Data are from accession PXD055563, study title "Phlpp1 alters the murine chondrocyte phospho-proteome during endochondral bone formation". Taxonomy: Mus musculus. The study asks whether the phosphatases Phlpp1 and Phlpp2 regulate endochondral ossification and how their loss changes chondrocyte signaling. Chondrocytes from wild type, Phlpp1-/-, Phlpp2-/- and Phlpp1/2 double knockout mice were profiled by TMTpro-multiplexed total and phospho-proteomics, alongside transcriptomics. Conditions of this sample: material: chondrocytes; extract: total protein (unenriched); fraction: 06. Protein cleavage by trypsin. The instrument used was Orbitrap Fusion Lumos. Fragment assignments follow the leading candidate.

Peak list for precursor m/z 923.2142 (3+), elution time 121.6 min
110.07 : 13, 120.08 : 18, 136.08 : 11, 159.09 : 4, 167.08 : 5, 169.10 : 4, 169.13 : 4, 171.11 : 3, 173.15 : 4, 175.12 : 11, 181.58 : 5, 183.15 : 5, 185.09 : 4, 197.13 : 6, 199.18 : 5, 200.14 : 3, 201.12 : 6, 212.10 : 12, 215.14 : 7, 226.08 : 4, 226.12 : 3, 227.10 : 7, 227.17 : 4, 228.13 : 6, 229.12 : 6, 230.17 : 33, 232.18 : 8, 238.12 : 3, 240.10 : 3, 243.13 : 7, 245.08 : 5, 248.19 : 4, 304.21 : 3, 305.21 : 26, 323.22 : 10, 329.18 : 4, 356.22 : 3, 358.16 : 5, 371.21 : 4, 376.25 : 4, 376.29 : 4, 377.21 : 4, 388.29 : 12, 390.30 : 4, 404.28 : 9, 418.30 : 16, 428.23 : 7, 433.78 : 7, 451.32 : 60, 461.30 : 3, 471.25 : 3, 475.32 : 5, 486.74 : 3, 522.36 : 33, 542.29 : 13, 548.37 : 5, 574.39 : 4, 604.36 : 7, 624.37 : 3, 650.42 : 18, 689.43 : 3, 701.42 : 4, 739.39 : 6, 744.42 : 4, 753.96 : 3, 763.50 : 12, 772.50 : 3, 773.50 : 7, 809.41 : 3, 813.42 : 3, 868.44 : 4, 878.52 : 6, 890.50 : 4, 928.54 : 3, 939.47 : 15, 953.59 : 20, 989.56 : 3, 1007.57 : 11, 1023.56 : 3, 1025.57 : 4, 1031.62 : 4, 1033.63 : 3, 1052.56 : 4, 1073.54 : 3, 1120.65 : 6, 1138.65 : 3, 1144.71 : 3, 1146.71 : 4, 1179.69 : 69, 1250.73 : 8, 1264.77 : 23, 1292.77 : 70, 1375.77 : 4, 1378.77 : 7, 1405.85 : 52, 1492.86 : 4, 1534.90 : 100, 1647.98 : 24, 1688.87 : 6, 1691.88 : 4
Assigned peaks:
451.32	y1+
522.36	y2+
650.42	y3+
763.50	y4+
878.52	y5+
1007.57	y6+
1120.65	y7+
433.78	b2++
953.59	b3+
1179.69	b5+
1292.77	b6+
1405.85	b7+
1534.90	b8+
1647.98	b9+
989.56	y6-H2O+
1264.77	a6+
167.08	internal SP-H2O
185.09	internal SP
199.18	internal LL-CO
201.12	internal DL-CO
215.14	internal EL-CO
227.10	internal PE
227.17	internal LL
229.12	internal DL
243.13	internal EL
245.08	internal ED
356.22	internal ELL
358.16	internal IED
471.25	internal LIED
305.21	whole tag
Best match: (tmtpro)-K(tmtpro)ESPELLELIEDLQAK(tmtpro), probability 0.99
PTMs: a TMTpro tag on the N-terminus, a TMTpro tag on K1 and a TMTpro tag on K16
Elemental formula: C106[13C]21H214N22[15N]6O38
Monoisotopic mass: 2766.6200 Da
Intensity explained: 59%
Backbone bonds with an ion: 13 of 15
Protein match: Something about silencing protein 10 (Utp3, Q9JI13)